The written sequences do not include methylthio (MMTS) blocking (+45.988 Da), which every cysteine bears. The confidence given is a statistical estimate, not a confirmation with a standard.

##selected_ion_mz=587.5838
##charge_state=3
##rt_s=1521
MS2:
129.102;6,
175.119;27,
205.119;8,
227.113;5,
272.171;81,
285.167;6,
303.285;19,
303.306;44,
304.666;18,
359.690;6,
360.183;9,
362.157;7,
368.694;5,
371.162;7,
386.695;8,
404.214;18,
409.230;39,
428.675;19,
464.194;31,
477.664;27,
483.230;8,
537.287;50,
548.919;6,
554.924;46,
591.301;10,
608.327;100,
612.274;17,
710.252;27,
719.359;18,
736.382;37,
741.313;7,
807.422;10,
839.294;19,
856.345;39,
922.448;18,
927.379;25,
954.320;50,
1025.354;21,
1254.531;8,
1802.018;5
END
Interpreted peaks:
| m/z | ion |
|---|---|
| 175.119 | y1 |
| 272.171 | y2 |
| 409.230 | y3 |
| 205.119 | y3²⁺ |
| 537.287 | y4 |
| 608.327 | y5 |
| 304.666 | y5²⁺ |
| 736.382 | y6 |
| 368.694 | y6²⁺ |
| 807.422 | y7 |
| 404.214 | y7²⁺ |
| 922.448 | y8 |
| 285.167 | b3 |
| 710.252 | b6 |
| 839.294 | b7 |
| 954.320 | b8 |
| 477.664 | b8²⁺ |
| 1025.354 | b9 |
| 591.301 | y5-NH3 |
| 719.359 | y6-NH3 |
| 360.183 | y6-NH3²⁺ |
| 483.230 | b5-H3PO4 |
| 612.274 | b6-H3PO4 |
| 741.313 | b7-H3PO4 |
| 371.162 | b7-H3PO4²⁺ |
| 856.345 | b8-H3PO4 |
| 428.675 | b8-H3PO4²⁺ |
| 927.379 | b9-H3PO4 |
| 464.194 | b9-H3PO4²⁺ |
| 1254.531 | b12-H3PO4 |
| 554.924 | prec-H3PO4³⁺ |
Ranked matches: {"GRAS(ph)EEEDAQAQHPR": "98%"}
Modifications: phosphorylation on S4
Backbone bonds with an ion: 10 of 14
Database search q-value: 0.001
Protein: Ankyrin repeat domain-containing protein 11 (Ankrd11, E9Q4F7)
Taxon: Mus musculus
Neutral mass: 1759.730 Da
Stretches of unproven order: G1-A3, S4-E6

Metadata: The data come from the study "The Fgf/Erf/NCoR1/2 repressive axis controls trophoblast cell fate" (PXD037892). Species sampled: Mus musculus. Sample conditions: strain: TSGFP trophoblast stem cell line; material: trophoblast stem cells; genotype: Tbl1x-3xFlag overexpression; treatment: PD0325901; dose: 3 µM; extract: anti-FLAG co-immunoprecipitation of nuclear extract, on-bead digest; method: Q Exactive HF. The peptides come from proteins digested with trypsin. Fragmentation technique: HCD.